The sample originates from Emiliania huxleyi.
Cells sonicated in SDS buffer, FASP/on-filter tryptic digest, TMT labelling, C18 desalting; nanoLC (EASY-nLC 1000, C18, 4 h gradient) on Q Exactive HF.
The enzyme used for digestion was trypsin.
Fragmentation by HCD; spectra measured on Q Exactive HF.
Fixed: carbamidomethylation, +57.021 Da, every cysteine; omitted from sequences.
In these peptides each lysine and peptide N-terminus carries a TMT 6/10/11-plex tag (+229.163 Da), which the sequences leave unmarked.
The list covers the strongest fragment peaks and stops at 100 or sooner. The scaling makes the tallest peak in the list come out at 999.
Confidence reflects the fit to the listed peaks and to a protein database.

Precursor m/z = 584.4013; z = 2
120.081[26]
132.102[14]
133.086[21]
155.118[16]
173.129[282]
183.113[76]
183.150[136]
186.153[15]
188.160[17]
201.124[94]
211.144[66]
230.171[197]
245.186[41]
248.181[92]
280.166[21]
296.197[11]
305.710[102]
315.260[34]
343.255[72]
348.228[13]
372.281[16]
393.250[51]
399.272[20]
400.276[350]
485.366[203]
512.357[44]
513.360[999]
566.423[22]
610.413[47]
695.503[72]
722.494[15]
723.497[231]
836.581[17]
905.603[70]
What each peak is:
mz,ion
132.102,y1 +L
245.186,y2 +I
343.255,b1 +L
400.276,b2 +G
513.360,b3 +I
610.413,b4 +P
723.497,b5 +I
836.581,b6 +I
905.603,b7-H2O
315.260,a1
372.281,a2
485.366,a3
695.503,a5
173.129,IS-CO internal
183.113,IS-H2O internal
183.150,IP-CO internal
201.124,IS internal
211.144,IP internal
230.171,cleaved tag
First choice: LGIPIISIL
ID confidence: 0.99
PTMs: only the fixed ones; Elemental formula: C54[13C]4H103N10[15N]O13; Calculated monoisotopic mass: 1166.7841 Da; Precursor error: +3.3 ppm; Bond coverage: 8 of 8; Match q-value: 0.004; Source protein: Small ribosomal subunit protein uS2c (rps2, Q4G3A3); Residues: 179-187; Neutral mass: 1166.788 Da; Specificity: one end was not made by the enzyme; Order taken from the database: none